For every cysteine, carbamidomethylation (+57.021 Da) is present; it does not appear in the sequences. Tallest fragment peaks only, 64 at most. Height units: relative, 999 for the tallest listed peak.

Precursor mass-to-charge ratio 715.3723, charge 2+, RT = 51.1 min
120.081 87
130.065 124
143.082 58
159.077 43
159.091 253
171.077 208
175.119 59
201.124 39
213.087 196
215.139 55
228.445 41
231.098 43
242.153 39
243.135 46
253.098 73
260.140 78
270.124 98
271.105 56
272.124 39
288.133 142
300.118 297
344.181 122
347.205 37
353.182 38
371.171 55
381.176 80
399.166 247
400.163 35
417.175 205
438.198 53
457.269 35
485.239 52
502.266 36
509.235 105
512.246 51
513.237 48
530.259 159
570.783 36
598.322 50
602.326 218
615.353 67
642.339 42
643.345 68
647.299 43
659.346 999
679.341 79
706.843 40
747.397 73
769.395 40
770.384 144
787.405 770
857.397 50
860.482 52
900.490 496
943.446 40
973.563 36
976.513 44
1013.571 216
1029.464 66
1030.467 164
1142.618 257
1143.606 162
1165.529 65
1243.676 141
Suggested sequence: WTELLQGPSAATR
Estimated confidence: secure
Calculated mass: 1428.7361 Da
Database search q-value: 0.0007
From protein: Syntaxin-6 (Stx6, Q63635)
Position in protein: 28-40
Protein's organism: Rattus norvegicus
What each peak is:
143.082 → AA internal
159.077 → SA internal
159.091 → W immonium
175.119 → y1
213.087 → TE-18 internal
215.139 → EL-28 internal
231.098 → TE internal
243.135 → EL internal
260.140 → a2
270.124 → b2-18
288.133 → b2
344.181 → TEL internal
347.205 → y3
399.166 → b3-18
417.175 → b3
502.266 → a4
512.246 → b4-18
530.259 → b4
602.326 → y6
615.353 → a5
643.345 → b5
659.346 → y7
769.395 → y8-18
770.384 → y8-17
787.405 → y8
900.490 → y9
1013.571 → y10
1142.618 → y11
1243.676 → y12

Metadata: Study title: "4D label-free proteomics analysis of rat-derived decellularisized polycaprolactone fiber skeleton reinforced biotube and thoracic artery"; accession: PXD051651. Organism: Rattus norvegicus. Conditions of this sample: material: decellularized polycaprolactone fiber reinforced biotube. Peptides were generated by digestion with trypsin. Acquired on Orbitrap Fusion with HCD.